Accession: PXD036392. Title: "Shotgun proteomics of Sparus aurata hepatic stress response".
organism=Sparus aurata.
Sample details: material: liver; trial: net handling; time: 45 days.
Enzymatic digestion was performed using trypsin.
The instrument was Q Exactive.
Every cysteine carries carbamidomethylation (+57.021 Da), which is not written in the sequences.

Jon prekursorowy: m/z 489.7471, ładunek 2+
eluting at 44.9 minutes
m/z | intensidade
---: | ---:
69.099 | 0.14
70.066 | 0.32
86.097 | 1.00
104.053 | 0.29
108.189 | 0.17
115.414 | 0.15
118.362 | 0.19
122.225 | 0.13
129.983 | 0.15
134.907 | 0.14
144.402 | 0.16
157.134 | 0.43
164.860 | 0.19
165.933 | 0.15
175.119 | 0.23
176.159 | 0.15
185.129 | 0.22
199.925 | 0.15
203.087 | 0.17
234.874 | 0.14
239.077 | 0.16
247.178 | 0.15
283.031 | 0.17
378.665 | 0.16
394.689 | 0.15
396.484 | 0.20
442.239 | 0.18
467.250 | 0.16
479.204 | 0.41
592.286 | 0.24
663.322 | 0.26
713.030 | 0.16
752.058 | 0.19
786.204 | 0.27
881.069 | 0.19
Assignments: 86.10 is immonium L/I, 104.05 is immonium M, 157.13 is a2, 175.12 is y1, 185.13 is b2, 479.20 is y4, 592.29 is y5, 663.32 is y6
Shortlist:
* LAMALSGCR [99%]
Formula: C39H71N13O12S2
Monoisotopic mass: 977.4787 Da
Precursor error: +1.0 ppm
Matched intensity: 40%
Backbone bonds with an ion: 5 of 8
From protein: (S)-2-hydroxy-acid oxidase (hao1, A0A671VAE1)
Position in protein: 346-354
Residues whose order the peaks leave open: L1-A2, S6-C8